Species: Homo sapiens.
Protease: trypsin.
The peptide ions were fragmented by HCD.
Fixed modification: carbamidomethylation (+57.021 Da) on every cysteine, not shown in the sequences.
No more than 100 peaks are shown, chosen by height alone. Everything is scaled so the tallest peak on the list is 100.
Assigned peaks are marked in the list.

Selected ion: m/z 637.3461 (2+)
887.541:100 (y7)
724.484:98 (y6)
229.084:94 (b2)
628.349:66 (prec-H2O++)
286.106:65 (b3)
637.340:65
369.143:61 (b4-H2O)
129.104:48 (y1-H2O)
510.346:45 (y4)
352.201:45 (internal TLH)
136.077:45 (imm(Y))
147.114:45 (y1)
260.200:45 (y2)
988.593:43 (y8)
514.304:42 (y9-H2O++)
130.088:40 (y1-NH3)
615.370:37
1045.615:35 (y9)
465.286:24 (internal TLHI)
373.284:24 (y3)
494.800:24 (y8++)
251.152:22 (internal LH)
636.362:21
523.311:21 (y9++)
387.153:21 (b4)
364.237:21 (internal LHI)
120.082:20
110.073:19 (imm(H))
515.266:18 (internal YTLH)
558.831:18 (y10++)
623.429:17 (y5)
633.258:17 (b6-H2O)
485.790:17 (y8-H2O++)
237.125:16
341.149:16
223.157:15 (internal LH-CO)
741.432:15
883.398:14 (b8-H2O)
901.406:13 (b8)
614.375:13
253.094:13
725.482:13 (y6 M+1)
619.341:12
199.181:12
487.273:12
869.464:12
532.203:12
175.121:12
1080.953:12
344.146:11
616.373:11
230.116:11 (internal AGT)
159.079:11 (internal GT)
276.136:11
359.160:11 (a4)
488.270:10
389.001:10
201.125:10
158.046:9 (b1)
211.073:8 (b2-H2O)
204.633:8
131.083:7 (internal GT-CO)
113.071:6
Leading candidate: [Acetyl]-DAGTYTLHIIK 99%
Chemical formula: C58H92N14O18; Calculated mass: 1272.6714 Da; Precursor error: +4.9 ppm; Matched intensity: 77%; Taxon: Homo sapiens; Observed mass: 1272.678 Da; Stretches of unproven order: none